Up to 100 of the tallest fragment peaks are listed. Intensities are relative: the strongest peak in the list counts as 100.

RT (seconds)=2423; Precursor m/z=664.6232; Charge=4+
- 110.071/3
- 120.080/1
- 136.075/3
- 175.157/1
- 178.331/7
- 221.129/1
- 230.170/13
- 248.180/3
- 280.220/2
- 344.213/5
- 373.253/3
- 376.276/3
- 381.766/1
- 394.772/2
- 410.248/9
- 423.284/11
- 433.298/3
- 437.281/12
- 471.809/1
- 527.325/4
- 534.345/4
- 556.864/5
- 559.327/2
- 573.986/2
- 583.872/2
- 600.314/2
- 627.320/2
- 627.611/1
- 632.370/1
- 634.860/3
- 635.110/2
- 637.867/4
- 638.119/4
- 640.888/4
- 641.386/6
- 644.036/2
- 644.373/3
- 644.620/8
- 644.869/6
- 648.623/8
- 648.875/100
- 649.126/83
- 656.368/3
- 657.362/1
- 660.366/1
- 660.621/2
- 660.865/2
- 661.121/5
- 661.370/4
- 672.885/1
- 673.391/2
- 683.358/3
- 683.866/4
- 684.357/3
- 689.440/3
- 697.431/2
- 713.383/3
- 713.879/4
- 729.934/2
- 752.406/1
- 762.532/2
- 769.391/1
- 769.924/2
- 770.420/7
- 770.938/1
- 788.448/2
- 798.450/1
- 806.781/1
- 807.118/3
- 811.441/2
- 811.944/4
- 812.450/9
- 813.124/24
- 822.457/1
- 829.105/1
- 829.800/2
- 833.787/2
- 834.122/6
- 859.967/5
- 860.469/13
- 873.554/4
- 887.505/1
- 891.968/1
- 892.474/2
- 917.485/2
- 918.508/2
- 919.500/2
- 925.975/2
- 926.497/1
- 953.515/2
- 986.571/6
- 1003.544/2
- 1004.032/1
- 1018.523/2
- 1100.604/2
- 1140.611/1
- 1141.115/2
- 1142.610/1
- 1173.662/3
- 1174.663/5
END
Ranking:
1) [+229.1629]-K[+229.1629]TGQPM[+15.9949]INLYTDRETGK[+229.1629] (prob. 0.90)
Explained intensity: 18% | Bond coverage: 9 of 16 | Protein match: RNA-binding protein FUS (FUS, P35637) | Measured neutral mass: 2654.464 Da
Peaks accounted for: 230.170: whole tag | 437.281: b4^2 | 410.248: y5^2 | 648.623: precursor-64^4 | 859.967: y13-64^2 | 534.345: y3 | 873.554: b4 | 713.879: y10^2+i | 713.383: y10^2 | 376.276: y1 | 373.253: b3^2 | 136.075: immonium Y | 433.298: y2 | 1141.115: b16^2+i | 769.924: y11^2 | 892.474: y13^2+i | 660.621: precursor-17^4+i | 559.327: b6^2 | 673.391: b8^2+i | 917.485: y6-17 | 1140.611: b16^2 | 660.366: precursor-17^4 | 891.968: y13^2 | 672.885: b8^2

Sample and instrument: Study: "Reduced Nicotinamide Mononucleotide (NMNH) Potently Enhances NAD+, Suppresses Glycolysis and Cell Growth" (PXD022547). The sample was taken from Homo sapiens. Experimental condition: material: cultured cells. The digesting enzyme was trypsin. Fragmentation: HCD; instrument: Orbitrap Fusion Lumos.